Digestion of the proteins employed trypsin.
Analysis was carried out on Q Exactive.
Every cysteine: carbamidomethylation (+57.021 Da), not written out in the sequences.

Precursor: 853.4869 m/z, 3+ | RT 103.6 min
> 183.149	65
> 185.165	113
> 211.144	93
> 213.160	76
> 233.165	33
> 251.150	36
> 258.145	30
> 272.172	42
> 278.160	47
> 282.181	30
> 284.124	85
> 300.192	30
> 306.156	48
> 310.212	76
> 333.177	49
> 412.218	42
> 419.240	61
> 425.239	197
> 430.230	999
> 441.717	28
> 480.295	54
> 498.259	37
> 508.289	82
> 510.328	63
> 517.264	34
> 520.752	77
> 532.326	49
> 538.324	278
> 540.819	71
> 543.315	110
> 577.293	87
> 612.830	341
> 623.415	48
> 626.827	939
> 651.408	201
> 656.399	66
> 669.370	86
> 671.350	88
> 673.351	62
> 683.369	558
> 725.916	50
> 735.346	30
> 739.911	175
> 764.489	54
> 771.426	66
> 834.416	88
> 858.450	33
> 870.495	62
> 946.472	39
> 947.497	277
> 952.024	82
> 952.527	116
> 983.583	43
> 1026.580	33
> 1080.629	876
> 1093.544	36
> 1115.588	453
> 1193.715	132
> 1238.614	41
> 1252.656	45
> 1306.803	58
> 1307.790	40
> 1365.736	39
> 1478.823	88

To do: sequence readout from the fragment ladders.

For the precursor at m/z 853.4869 in charge state 3+, the neutral mass is 2557.439 Da.

y ladder, starting at 19.018 for water plus a proton, read from the C-terminus:
y? 333.177: +314.159 = a gap that fits K + W (order open)
y? 430.230: +97.053 = P
y? 543.315: +113.085 = L/I
y? 656.399: +113.084 = L/I
y? 771.426: +115.027 = D
y? 870.495: +99.069 = V
y? 983.583: +113.088 = L/I
y? 1080.629: +97.046 = P
y? 1193.715: +113.086 = L/I
y? 1306.803: +113.088 = L/I
From the last y ion to the intact peptide (MH+): 1251.64 = an unresolved gap

b ladder, read from the N-terminal end, beginning with a proton (1.007):
b2 213.160: +212.153 = a gap that fits L/I + V (order open)
b3 300.192: +87.032 = S
b5 508.289: +208.097 = a gap that fits A + H (order open)
b6 671.350: +163.061 = Y
b7 834.416: +163.066 = Y
b8 947.497: +113.081 = L/I
b10 1115.588: +168.091 = a gap that fits A + P (order open)
b11 1252.656: +137.068 = H
b12 1365.736: +113.080 = L/I
b13 1478.823: +113.087 = L/I

Result: (212.153 Da)S(208.097 Da)YYL(168.091 Da)HLLPLVDLLP(314.159 Da), incomplete where a mass is shown. Mass does not tell L from I, so L stands for either.

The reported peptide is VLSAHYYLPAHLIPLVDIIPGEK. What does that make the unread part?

212.153 Da is VL, whose residues add up to 212.152.
208.097 Da is AH, whose residues add up to 208.096.
168.091 Da is PA, whose residues add up to 168.090.
314.159 Da is GEK, whose residues add up to 314.159.
Its calculated mass is 2557.431 Da, and the precursor gives 2557.439.

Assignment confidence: 99%
Peak identities: 333.177 = y3, 430.230 = y4, 543.315 = y5, 656.399 = y6, 771.426 = y7, 870.495 = y8, 983.583 = y9, 1080.629 = y10, 540.819 = y10++, 1193.715 = y11, 1306.803 = y12, 213.160 = b2, 300.192 = b3, 508.289 = b5, 671.350 = b6, 834.416 = b7, 947.497 = b8, 1115.588 = b10, 1252.656 = b11, 626.827 = b11++, 1365.736 = b12, 683.369 = b12++, 1478.823 = b13, 739.911 = b13++, 952.024 = b17++, 258.145 = y2-H2O, 412.218 = y4-H2O, 282.181 = b3-H2O, 185.165 = a2, 480.295 = a5, 183.149 = internal-LP-CO, 211.144 = internal-LP, 251.150 = internal-HL, 284.124 = internal-PGE, 306.156 = internal-PAH, 310.212 = internal-PLV, 419.240 = internal-LPAH, 425.239 = internal-PLVD, 532.326 = internal-PAHLI, 538.324 = internal-PLVDI, 651.408 = internal-PLVDII, 952.527 = b17++ isotope